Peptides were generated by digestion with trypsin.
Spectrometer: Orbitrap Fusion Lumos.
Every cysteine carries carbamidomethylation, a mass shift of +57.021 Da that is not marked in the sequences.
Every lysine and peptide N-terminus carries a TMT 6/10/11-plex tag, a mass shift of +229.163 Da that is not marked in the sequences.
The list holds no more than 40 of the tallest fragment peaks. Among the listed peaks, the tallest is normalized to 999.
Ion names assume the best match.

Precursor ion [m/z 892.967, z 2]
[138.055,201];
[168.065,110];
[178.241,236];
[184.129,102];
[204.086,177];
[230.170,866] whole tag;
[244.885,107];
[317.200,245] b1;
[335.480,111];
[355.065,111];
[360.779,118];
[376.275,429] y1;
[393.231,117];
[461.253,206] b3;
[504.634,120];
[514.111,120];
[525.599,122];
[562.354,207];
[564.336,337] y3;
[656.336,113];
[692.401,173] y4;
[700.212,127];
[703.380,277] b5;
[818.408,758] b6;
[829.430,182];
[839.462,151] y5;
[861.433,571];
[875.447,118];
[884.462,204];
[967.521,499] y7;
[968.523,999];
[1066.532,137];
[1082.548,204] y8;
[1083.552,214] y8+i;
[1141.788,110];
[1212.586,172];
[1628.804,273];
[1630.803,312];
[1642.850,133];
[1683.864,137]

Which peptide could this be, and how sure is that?
SSGIEN(deam)GAFQGMK, 99%